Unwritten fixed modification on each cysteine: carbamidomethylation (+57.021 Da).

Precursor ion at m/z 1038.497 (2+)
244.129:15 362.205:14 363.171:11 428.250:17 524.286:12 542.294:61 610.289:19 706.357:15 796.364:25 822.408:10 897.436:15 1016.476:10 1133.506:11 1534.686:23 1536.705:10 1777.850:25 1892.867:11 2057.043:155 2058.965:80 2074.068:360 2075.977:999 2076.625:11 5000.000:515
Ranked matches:
- ALDKNPEEYYFNMVNTK, probability 90%
PTMs: none; Monoisotopic mass: 2074.9670 Da; Intensity explained: 48%; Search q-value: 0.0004; Order not fixed by the main ion series: A1-K4, P6-E8, Y9-F11, N12-V14, N15-K17
Peak identities: 2075.977: precursor+, 542.294: b5+, 1534.686: y12+, 428.250: b4+, 706.357: y6+, 897.436: b8+, 362.205: y3+, 524.286: b5-H2O+

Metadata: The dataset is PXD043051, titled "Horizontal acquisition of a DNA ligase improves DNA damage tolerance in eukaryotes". Sample species: Adineta vaga. Digestion of the proteins employed trypsin. Run on timsTOF Pro.